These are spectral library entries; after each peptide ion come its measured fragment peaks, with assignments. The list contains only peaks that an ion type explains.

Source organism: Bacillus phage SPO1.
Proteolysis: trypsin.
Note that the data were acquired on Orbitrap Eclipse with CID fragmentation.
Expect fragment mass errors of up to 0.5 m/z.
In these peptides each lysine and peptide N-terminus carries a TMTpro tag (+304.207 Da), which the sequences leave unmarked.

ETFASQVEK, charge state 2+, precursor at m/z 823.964
{434.1, 66%} b1 or y1-NH3
{451.2, 79%} y1
{580.1, 93%} y2
{679.3, 60%} y3
{682.1, 52%} b3
{753.1, 100%} b4
{807.2, 30%} y4
{840.2, 22%} b5
{894.2, 91%} y5
{895.2, 25%} y5+i
{965.3, 62%} y6
{968.2, 48%} b6
{1067.3, 94%} b7
{1112.3, 32%} y7
{1196.4, 98%} b8
{1213.4, 92%} y8
{1214.4, 23%} y8+i
Conf.: very high

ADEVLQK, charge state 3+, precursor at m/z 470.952
{290.2, 47%} y2^2
{346.8, 38%} y3^2
{360.2, 18%} b4^2
{416.7, 100%} b5^2
{451.2, 49%} y1
{452.1, 9%} y1+i
{464.9, 4%} precursor-H2O^3
{480.7, 24%} b6^2
{562.2, 5%} y2-NH3
{579.1, 49%} y2
{580.2, 10%} y2+i
{620.2, 7%} b3
{621.3, 1%} b3+i
{692.2, 3%} y3
{719.2, 56%} b4
{720.1, 12%} b4+i
{832.2, 21%} b5
{833.3, 5%} b5+i
Conf.: high

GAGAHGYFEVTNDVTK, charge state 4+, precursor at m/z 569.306
{451.2, 35%} y1
{452.4, 6%} y1+i
{459.8, 6%} b7^2
{552.2, 100%} y2
{597.9, 13%} b9^2
{647.4, 34%} b10^2
{688.9, 5%} b11-H2O^2
{697.9, 17%} b11^2
{754.9, 9%} b12^2
{812.5, 91%} b13^2
{861.8, 11%} b14^2
Conf.: very high